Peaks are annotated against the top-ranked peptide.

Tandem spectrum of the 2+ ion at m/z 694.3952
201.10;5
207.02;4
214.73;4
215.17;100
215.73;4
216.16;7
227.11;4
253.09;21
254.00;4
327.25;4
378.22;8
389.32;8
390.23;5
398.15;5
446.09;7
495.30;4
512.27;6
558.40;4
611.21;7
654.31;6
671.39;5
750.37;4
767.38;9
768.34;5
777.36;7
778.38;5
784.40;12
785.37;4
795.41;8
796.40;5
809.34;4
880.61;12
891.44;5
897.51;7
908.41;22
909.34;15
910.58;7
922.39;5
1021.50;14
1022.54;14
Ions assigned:
y2	215.17
y3	378.22
b2	227.11
b7	784.40
b8	897.51
b7-NH3	767.38
b8-NH3	880.61
b7-NH3+i	768.34
b7+i	785.37
Interpretation: LLNTENVILYPV
Confidence: likely, 80%
Also possible: anything else, unlikely, 20%
Measured neutral mass: 1386.776 Da

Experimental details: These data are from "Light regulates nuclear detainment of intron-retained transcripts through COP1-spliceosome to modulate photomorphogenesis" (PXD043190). Species sampled: Arabidopsis thaliana. Digestion of the proteins employed trypsin. The instrument was Orbitrap Fusion, and the fragmentation method was HCD. Low-resolution MS/MS; allow 0.5 m/z on fragment masses.